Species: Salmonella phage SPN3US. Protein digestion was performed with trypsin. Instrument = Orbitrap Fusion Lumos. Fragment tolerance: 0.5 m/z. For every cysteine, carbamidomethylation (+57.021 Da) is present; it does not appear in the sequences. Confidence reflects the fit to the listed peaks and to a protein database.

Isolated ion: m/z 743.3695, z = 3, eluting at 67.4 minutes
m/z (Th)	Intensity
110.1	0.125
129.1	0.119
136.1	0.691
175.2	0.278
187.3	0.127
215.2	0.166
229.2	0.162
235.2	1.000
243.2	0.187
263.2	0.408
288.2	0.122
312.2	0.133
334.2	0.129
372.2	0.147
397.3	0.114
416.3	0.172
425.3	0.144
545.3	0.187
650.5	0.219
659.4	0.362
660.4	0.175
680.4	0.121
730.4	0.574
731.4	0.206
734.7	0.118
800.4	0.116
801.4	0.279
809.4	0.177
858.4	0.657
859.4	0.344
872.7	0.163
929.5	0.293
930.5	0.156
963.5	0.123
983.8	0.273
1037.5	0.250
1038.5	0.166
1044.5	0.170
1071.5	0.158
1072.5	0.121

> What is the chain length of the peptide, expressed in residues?
21 residues.

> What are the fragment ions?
{"175.2": "y1 +R", "288.2": "y2 +I", "416.3": "y3 +Q", "545.3": "y4 +E", "659.4": "y5 +N", "730.4": "y6 +A", "801.4": "y7 +A", "858.4": "y8 +G", "929.5": "y9 +A", "1044.5": "y10 +D", "983.8": "y19^2", "263.2": "b2 +YV", "334.2": "b3 +A", "1071.5": "b10", "650.5": "b12^2 +LD", "235.2": "a2", "110.1": "imm(H)", "136.1": "imm(Y)", "660.4": "y5 isotope", "731.4": "y6 isotope", "859.4": "y8 isotope", "930.5": "y9 isotope", "1072.5": "b10 isotope"}

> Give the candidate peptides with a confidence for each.
1. YVASAVHDVELDAGAANEQIR	99%